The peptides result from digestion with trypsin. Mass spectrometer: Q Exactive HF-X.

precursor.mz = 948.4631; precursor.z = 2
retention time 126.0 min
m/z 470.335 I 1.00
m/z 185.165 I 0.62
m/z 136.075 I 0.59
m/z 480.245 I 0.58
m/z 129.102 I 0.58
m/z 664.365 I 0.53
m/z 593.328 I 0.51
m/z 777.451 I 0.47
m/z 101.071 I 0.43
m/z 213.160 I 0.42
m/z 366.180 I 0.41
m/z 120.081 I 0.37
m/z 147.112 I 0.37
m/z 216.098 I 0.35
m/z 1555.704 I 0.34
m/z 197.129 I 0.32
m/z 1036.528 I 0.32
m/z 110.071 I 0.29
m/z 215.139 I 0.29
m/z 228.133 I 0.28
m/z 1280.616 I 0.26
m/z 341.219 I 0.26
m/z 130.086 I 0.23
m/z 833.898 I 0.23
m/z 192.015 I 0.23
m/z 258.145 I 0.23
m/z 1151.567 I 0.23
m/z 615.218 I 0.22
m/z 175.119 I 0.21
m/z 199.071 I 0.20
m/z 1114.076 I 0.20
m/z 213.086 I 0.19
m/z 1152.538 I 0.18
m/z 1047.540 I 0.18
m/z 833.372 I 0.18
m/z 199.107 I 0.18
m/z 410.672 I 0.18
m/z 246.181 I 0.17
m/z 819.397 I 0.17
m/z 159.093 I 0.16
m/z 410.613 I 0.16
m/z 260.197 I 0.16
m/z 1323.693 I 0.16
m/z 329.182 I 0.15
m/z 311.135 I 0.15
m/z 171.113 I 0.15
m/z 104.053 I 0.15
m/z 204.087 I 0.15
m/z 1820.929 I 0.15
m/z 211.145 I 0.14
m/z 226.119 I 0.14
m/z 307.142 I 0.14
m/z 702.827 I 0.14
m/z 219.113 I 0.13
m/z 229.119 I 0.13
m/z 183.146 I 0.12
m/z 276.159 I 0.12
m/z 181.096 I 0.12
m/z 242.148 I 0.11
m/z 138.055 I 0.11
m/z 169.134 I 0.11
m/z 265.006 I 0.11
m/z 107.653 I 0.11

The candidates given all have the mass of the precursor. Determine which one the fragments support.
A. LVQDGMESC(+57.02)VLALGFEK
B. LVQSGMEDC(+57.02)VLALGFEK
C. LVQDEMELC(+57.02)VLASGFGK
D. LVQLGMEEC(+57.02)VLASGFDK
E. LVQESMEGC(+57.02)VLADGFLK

Select B (LVQSGMEDC(+57.02)VLALGFEK). Per candidate, the matched b and y ions number 9 for A, 11 for B, 4 for C, 4 for D and 5 for E.

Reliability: near certain
Labelled peaks:
m/z 185.165: a2
m/z 480.245: y4
m/z 129.102: y1-H2O
m/z 664.365: y6
m/z 593.328: y5
m/z 777.451: y7
m/z 101.071: immonium Q
m/z 213.160: b2
m/z 120.081: immonium F
m/z 147.112: y1
m/z 1555.704: y14
m/z 1280.616: y11
m/z 341.219: b3
m/z 130.086: y1-NH3
m/z 258.145: y2-H2O
m/z 1151.567: y10
m/z 104.053: immonium M
m/z 276.159: y2
m/z 242.148: internal ALG